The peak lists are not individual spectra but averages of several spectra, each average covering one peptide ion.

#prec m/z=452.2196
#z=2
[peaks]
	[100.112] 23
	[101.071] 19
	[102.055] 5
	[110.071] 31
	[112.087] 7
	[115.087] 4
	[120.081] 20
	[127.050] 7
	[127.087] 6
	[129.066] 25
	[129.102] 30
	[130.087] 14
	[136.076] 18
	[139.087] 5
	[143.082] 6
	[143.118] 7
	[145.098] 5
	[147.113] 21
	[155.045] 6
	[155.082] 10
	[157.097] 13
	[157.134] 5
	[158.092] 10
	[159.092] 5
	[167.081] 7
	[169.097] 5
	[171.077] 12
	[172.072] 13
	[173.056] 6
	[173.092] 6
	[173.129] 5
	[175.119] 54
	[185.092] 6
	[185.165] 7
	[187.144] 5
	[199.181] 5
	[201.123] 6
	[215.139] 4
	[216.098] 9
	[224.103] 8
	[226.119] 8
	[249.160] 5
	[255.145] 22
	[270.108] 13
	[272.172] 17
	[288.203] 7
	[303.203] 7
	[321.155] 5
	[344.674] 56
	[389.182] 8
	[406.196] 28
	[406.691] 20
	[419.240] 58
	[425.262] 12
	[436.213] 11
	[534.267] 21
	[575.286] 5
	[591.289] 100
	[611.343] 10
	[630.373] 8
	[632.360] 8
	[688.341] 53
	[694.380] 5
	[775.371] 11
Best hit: GASPGDFPR
Chance of being right: 0.99
Modifications: none
Cleavages seen: 7 of 8
Residues the ladder does not order: G1-A2
What each peak is: 101.07 -> a2, 112.09 -> imm. R-NH3, 120.08 -> imm. F, 127.09 -> PG-CO internal, 129.07 -> b2, 155.08 -> PG internal, 157.10 -> SP-CO internal, 158.09 -> y1-NH3, 167.08 -> SP-H2O internal, 173.06 -> GD internal, 175.12 -> y1, 185.09 -> SP internal, 216.10 -> b3, 255.15 -> y2-NH3, 270.11 -> PGD internal, 272.17 -> y2, 344.67 -> y6++, 419.24 -> y3, 534.27 -> y4, 591.29 -> y5, 688.34 -> y6, 775.37 -> y7

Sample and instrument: Origin (species): Escherichia coli. Fragmentation technique: HCD.